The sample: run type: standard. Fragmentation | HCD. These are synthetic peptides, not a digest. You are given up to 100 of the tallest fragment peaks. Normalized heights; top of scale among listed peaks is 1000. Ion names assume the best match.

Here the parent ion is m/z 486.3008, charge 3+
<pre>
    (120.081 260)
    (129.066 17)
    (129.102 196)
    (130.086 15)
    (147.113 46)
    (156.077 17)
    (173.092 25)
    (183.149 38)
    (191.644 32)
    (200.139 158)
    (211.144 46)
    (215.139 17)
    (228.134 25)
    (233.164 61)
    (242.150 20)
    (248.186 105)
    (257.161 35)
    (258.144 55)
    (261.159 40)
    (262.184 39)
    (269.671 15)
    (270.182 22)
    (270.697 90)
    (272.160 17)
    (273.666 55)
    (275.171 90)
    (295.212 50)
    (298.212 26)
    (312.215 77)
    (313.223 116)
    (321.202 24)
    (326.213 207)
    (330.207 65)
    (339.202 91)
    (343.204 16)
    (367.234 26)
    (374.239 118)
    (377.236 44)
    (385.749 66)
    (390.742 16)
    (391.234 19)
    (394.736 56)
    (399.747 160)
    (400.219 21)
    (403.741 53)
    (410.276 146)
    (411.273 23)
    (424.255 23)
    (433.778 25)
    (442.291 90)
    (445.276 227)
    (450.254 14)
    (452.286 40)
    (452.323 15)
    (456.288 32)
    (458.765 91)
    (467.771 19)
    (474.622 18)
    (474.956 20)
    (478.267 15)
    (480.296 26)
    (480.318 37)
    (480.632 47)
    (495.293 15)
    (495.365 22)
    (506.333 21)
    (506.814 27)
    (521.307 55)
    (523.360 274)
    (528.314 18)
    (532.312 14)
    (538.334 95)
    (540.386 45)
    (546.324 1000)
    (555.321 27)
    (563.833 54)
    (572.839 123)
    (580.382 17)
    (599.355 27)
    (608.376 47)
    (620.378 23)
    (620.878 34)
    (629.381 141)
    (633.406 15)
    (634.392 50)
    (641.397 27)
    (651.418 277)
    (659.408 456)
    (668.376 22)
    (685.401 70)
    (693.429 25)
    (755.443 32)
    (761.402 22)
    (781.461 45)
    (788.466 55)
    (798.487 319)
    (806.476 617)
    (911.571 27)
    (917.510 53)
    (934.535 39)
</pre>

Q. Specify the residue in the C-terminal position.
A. K, lysine.

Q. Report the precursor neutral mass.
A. 1455.881 Da. Working: subtract the proton mass 1.00728 from the m/z, then multiply by 3.

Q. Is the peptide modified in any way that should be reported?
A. Negative.

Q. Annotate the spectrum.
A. 120.08: imm. F; 129.10: y1-H2O+; 130.09: y1-NH3+; 147.11: y1+; 173.09: int TA; 183.15: int IP-CO; 200.14: b2+; 211.14: int IP; 215.14: int LT; 228.13: int VQ; 233.16: int FL-CO; 242.15: int LQ; 257.16: y2-H2O+; 258.14: y2-NH3+; 261.16: int FL; 262.18: b5++; 272.16: int TAV; 273.67: y5++; 275.17: y2+; 295.21: b3-H2O+; 313.22: b3+; 321.20: y6-H2O++; 326.21: b6++; 330.21: y6++; 339.20: int PLQ; 374.24: y3+; 390.74: b7-H2O++; 391.23: b7-NH3++; 394.74: y7-H2O++; 399.75: b7++; 400.22: int TAVQ; 403.74: y7++; 410.28: b4+; 445.28: y4+; 452.29: int IPLQ; 452.32: int KIPL; 456.29: b8++; 458.77: y8-H2O++; 467.77: y8++; 480.30: p-H2O+++; 495.37: a5+; 506.33: b5-NH3+; 506.81: b9++; 523.36: b5+; 528.31: y5-H2O+; 546.32: y5+; 563.83: y10-H2O++; 572.84: y10++; 599.36: int PLQFL; 620.38: y11-H2O++; 620.88: y11-H2O++ isotope; 629.38: y11++; 633.41: b6-H2O+; 634.39: b6-NH3+; 641.40: y6-H2O+; 651.42: b6+; 659.41: y6+; 693.43: y12++; 781.46: b7-NH3+; 788.47: y7-H2O+; 798.49: b7+; 806.48: y7+; 911.57: b8+; 917.51: y8-NH3+; 934.54: y8+

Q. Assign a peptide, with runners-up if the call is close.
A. AKIPLQFLTAVQK - confident

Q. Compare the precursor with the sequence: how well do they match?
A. Using the theoretical m/z of 486.3011, one obtains an error of -0.5 ppm.

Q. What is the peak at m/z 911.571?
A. The ion at m/z 911.571 is b8+, corresponding to the first 8 residues (AKIPLQFL), charge 1+.